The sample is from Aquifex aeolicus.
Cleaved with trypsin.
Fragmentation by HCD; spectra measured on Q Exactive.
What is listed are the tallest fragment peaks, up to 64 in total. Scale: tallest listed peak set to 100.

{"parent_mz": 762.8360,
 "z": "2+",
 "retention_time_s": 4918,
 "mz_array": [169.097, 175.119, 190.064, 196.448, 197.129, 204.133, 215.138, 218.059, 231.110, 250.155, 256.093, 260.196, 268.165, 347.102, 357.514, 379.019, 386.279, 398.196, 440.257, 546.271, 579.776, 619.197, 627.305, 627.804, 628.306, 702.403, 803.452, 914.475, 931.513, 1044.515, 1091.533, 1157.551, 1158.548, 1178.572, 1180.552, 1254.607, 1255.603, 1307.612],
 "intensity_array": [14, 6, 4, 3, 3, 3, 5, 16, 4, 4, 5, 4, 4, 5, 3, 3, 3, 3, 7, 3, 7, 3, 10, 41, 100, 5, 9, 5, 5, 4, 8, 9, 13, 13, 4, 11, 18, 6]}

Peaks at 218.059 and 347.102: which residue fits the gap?
The residue matching the gap of 129.043 is glutamate (E), residue mass 129.043.

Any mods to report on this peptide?
Yes. To report: carbamidomethylation on C2 and carbamidomethylation on C5.

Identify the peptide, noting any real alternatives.
GC[+57.0215]ESC[+57.0215]QTAEELLK
Match confidence: 99%

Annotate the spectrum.
  218.06 b2
  1178.57 y10
  803.45 y7
  1091.53 y9
  1307.61 y11
  347.10 b3
  702.40 y6
  914.48 y8-17
  931.51 y8
  260.20 y2
  190.06 a2
  546.27 y9^2+

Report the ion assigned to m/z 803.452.
The signal at m/z 803.452 corresponds to y7, namely the last 7 residues (TAEELLK), charge 1+.